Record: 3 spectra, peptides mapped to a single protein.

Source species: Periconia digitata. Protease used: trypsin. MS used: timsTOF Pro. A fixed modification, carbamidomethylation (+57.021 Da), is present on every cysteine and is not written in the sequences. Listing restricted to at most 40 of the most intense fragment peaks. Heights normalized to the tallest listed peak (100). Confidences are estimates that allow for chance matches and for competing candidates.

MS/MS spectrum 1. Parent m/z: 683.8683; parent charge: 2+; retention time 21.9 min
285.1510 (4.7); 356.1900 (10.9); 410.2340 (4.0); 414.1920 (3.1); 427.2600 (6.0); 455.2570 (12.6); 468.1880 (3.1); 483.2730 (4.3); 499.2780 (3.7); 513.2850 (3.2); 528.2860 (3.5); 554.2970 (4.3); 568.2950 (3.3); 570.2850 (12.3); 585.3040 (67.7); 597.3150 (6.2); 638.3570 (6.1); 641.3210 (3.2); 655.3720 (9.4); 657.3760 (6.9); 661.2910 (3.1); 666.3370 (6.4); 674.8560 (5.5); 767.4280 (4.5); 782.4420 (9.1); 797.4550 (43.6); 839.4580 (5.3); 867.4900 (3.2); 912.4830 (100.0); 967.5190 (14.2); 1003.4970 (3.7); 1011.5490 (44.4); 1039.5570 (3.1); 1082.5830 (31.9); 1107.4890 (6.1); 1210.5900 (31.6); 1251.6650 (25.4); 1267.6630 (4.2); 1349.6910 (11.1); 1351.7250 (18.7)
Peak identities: b3 at 285.1510, b4 at 356.1900, QAVD internal at 414.1920, a5 at 427.2600, b5 at 455.2570, y5 at 528.2860, b6 at 570.2850, y6 at 585.3040, y12-NH3 2+ at 597.3150, b7-NH3 at 666.3370, prec-H2O 2+ at 674.8560, b8 at 782.4420, y8 at 797.4550, b9 at 839.4580, y9 at 912.4830, b10 at 967.5190, y10 at 1011.5490, y11 at 1082.5830, b13 at 1251.6650, y13 at 1267.6630
Top hit: VGQAVDIVGQAGRP, very high, 99%

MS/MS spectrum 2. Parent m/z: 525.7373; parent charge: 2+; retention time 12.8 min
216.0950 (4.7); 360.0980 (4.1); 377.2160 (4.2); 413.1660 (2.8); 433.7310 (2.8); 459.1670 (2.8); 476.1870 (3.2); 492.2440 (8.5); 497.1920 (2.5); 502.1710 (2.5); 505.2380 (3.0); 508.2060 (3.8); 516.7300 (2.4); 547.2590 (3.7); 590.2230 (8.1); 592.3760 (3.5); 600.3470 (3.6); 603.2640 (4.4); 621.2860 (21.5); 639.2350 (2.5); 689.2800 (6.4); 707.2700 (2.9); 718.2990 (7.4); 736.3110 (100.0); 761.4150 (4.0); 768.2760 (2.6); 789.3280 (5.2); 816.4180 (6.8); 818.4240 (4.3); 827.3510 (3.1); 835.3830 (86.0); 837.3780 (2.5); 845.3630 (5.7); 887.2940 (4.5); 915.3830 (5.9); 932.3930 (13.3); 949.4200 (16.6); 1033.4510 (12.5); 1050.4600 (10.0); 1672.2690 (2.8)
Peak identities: b2 at 216.0950, DED internal at 360.0980, y3 at 377.2160, b4-NH3 at 413.1660, VDED internal at 459.1670, y4 at 492.2440, prec-H2O 2+ at 516.7300, y5 at 621.2860, y6-H2O at 718.2990, y6 at 736.3110, y7 at 835.3830, y8-NH3 at 932.3930, y8 at 949.4200, prec at 1050.4600
Top hit: TNVDEDMVK, very high, 99%

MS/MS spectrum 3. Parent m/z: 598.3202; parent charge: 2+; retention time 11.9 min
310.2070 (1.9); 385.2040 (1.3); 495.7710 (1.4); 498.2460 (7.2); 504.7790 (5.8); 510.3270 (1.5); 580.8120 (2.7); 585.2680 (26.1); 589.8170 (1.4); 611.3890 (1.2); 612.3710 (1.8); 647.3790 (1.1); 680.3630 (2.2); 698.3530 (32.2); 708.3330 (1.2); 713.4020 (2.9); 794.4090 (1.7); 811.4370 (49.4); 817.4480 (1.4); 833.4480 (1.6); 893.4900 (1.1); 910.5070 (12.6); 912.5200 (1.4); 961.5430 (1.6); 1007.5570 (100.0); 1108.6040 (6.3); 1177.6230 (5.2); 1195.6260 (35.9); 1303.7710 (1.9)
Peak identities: b4 at 385.2040, y9-NH3 2+ at 495.7710, PVLLS internal at 510.3270, y5 at 585.2680, PVLLSH internal at 647.3790, y6 at 698.3530, y7-NH3 at 794.4090, y7 at 811.4370, b8-H2O at 817.4480, y8 at 910.5070, y9 at 1007.5570, y10 at 1108.6040
Top hit: STPVLLSHGER, very high, 99%

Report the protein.
26S proteasome regulatory subunit RPN1 (PDIGIT_LOCUS15498, A0A9W4USK7).

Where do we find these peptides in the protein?
TNVDEDMVK (438-446), VGQAVDIVGQAGRP (838-851), STPVLLSHGER (861-871).

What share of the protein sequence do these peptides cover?
They cover 4% of the protein, 34 of its 904 residues.